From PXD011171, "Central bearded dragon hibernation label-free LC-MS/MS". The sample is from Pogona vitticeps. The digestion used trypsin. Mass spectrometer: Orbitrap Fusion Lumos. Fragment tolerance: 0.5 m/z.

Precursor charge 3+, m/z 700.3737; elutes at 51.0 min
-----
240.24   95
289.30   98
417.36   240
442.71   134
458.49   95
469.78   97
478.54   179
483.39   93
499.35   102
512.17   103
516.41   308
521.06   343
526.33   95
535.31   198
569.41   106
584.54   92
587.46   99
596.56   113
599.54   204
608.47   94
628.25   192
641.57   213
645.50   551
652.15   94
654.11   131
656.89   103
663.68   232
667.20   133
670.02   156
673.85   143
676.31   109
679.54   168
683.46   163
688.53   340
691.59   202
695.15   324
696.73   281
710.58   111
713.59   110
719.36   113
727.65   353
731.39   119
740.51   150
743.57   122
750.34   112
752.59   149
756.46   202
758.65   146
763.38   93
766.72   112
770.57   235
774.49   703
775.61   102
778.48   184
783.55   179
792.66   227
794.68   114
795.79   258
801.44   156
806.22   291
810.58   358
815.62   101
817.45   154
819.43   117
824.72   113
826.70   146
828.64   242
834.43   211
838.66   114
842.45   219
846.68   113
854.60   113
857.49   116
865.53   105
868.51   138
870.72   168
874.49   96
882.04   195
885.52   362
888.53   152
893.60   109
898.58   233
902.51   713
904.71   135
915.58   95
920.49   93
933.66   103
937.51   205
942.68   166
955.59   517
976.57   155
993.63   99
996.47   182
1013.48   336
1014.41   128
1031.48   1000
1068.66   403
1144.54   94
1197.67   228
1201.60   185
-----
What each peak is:
- 289.30: y2 +NR
- 417.36: y3 +Q
- 516.41: y4 +V
- 645.50: y5 +E
- 774.49: y6 +E
- 902.51: y7 +Q
- 1031.48: y8 +E
- 1144.54: y9 +I
- 1201.60: y10 +G
- 942.68: y16^2
- 641.57: b6
- 770.57: b7 +E
- 898.58: b8 +Q
- 955.59: b9 +G
- 478.54: b9^2
- 1068.66: b10 +I
- 1197.67: b11 +E
- 599.54: b11^2
- 663.68: b12^2 +Q
- 792.66: b14^2 +EE
- 499.35: y4-NH3
- 756.46: y6-H2O
- 885.52: y7-NH3 or y15^2
- 775.61: y6 M+1
Hits:
1. SKLKAIEQGIEQEEVQNR: very high, 99%
Elemental formula: C88H151N27O32 | Mass error: -1.2 ppm | Intensity explained: 39% | Cleavages seen: 12 of 17 | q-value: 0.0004 | Precursor neutral mass: 2098.099 Da | Residues whose order the peaks leave open: S1-K2, L3-I6, N17-R18